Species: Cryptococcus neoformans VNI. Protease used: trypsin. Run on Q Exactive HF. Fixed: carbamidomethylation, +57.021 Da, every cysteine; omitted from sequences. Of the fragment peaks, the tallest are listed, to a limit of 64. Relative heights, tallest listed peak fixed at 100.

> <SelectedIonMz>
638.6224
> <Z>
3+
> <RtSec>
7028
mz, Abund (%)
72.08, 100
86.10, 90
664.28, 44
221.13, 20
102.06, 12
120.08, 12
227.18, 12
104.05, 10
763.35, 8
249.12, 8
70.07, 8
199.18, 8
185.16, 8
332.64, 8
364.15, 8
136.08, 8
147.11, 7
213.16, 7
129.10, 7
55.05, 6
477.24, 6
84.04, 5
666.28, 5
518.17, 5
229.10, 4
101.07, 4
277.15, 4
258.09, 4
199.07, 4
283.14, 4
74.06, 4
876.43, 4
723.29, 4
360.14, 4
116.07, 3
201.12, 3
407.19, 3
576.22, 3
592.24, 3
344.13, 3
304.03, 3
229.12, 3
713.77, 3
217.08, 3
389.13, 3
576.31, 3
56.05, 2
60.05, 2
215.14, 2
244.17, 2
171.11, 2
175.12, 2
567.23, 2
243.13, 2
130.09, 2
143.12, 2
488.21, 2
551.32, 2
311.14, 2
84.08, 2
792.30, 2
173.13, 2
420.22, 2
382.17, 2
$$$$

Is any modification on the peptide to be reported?
No modifications to list.

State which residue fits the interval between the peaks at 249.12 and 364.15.
The difference is 115.03, which corresponds to aspartate (D), residue mass 115.03.

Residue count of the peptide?
16 amino acid residues.

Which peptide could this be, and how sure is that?
TFDPMMSEVLVPCMEK (firm, 99%)

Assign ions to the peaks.
60.05 is imm. S, 70.07 is imm. P, 72.08 is imm. V, 74.06 is y1++, 84.04 is imm. E-H2O, 84.08 is imm. K-NH3, 86.10 is imm. L/I, 102.06 is imm. E, 104.05 is imm. M, 120.08 is imm. F, 129.10 is y1-H2O, 130.09 is y1-NH3, 147.11 is y1, 185.16 is int VL-CO, 199.07 is int SE-H2O, 201.12 is int EV-CO, 213.16 is int VL, 217.08 is int SE, 221.13 is a2, 229.10 is int PM, 229.12 is int EV, 249.12 is b2, 258.09 is int PC, 332.64 is y5++, 344.13 is int DPM, 360.14 is int PMM, 364.15 is b3, 382.17 is y6++, 389.13 is int PCM, 407.19 is y3, 518.17 is int PCME, 567.23 is y4, 576.22 is int PMMSE, 592.24 is b5, 664.28 is y5, 723.29 is b6, 763.35 is y6, 876.43 is y7

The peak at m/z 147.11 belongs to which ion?
Identity of m/z 147.11: y1 - the last residue (K), charge 1+.

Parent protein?
Glutathione reductase (CNAG_02399, J9VS68), residues 229 to 244.